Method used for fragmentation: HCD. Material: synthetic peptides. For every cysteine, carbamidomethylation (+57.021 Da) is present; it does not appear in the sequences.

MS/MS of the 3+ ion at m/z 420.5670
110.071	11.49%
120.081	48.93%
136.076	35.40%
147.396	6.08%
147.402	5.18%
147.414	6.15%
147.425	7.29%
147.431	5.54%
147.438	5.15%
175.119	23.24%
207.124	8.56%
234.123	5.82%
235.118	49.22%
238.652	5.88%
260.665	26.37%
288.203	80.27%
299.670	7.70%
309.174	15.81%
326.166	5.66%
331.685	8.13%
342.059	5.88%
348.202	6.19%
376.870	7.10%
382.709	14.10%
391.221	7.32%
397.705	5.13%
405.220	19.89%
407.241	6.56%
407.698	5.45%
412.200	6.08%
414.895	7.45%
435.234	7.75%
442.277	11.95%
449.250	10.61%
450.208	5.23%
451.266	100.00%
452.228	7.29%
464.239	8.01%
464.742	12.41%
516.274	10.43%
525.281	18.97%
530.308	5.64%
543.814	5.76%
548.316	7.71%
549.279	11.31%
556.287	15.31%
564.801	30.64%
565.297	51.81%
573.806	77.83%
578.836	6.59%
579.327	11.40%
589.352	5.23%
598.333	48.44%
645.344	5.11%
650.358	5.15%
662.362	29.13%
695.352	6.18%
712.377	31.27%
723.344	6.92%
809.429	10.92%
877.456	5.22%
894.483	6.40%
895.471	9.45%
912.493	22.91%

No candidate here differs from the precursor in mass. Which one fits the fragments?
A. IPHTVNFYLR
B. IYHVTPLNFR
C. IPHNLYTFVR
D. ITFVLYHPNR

A, peptide IPHTVNFYLR. The matched b and y ions number 16 for A, 2 for B, 5 for C and 2 for D.

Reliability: near certain, 99%
Peak assignments: [(110.071, "immonium H"), (120.081, "immonium F"), (136.076, "immonium Y"), (175.119, "y1"), (207.124, "int. PH-CO"), (235.118, "int. PH"), (288.203, "y2"), (299.670, "y4²⁺"), (331.685, "b6²⁺"), (348.202, "b3"), (405.220, "b7²⁺"), (414.895, "precursor-NH3³⁺"), (435.234, "int. PHTV"), (449.250, "b4"), (451.266, "y3"), (452.228, "int. HTVN"), (516.274, "y8-H2O²⁺"), (525.281, "y8²⁺"), (530.308, "b5-H2O"), (548.316, "b5"), (549.279, "int. PHTVN"), (564.801, "y9-H2O²⁺"), (565.297, "y9-NH3²⁺"), (573.806, "y9²⁺"), (598.333, "y4"), (662.362, "b6"), (695.352, "y5-NH3"), (712.377, "y5"), (809.429, "b7"), (894.483, "y7-H2O"), (895.471, "y7-NH3"), (912.493, "y7")]